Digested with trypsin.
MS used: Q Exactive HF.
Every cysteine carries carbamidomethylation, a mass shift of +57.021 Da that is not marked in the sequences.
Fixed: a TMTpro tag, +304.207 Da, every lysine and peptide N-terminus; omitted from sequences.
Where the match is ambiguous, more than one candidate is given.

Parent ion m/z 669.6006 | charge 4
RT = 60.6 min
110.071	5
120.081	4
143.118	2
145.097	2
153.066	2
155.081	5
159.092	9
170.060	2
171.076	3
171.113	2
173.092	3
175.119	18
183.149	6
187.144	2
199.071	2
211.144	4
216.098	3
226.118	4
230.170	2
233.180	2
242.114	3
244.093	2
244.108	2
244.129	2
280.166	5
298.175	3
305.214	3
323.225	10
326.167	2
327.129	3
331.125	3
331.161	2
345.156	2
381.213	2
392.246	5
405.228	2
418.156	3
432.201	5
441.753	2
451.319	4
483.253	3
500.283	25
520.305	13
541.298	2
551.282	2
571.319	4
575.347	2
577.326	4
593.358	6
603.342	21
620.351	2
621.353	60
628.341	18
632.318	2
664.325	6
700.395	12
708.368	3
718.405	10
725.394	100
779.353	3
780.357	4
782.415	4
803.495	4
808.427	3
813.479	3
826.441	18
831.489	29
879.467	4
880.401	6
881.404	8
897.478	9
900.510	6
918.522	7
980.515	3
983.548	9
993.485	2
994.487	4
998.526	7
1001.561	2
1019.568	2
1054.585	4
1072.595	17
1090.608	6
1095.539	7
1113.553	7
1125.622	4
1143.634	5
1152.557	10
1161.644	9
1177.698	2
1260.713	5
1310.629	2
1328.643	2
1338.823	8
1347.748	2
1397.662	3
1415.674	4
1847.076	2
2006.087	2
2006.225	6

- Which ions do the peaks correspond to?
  {"y1 +R": 175.119, "y4 +PLD": 500.283, "y5 +A": 571.319, "y6 +G": 628.341, "y7 +P": 725.394, "y8 +T": 826.441, "y9 +A": 897.478, "y10 +T": 998.526, "y11 +D": 1113.553, "y13 +SQ": 1328.643, "y14 +S": 1415.674, "b1 +S": 392.246, "b2 +Q": 520.305, "b3 +T": 621.353, "b4 +P": 718.405, "b5 +L": 831.489, "b6 +S": 918.522, "b7 +T": 1019.568, "b8 +A": 1090.608, "b9 +A": 1161.644, "b10 +V": 1260.713, "b11 +S": 1347.748, "y4-NH3": 483.253, "y7-NH3": 708.368, "y8-H2O": 808.427, "y9-H2O": 879.467, "y10-H2O": 980.515, "y11-H2O": 1095.539, "y13-H2O": 1310.629, "y14-H2O": 1397.662, "b3-H2O": 603.342, "b4-H2O": 700.395, "b5-H2O": 813.479, "b6-H2O": 900.510, "b7-H2O": 1001.561, "b8-H2O": 1072.595, "b9-H2O": 1143.634, "a3": 593.358, "a5": 803.495, "AV-CO internal": 143.118, "TA-CO internal": 145.097, "PG internal": 155.081, "AV internal": 171.113, "TA internal": 173.092, "PL-CO internal": 183.149, "PL internal": 211.144, "SQ internal": 216.098, "PGA internal": 226.118, "QD internal": 244.093, "TAA internal": 244.129, "PLS-H2O internal": 280.166, "PLS internal": 298.175, "SQD internal": 331.125, "STAA internal": 331.161, "SSQD internal": 418.156, "PLSTAA internal": 541.298, "PGAPLD internal": 551.282, "intact tag": 305.214}

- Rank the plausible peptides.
  SQTPLSTAAVSSQDTATPGAPLDR
P(correct): 99%

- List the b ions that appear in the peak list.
  b1, b2, b3, b4, b5, b6, b7, b8, b9, b10 and b11.

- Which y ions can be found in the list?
  y1, y4, y5, y6, y7, y8, y9, y10, y11, y13 and y14.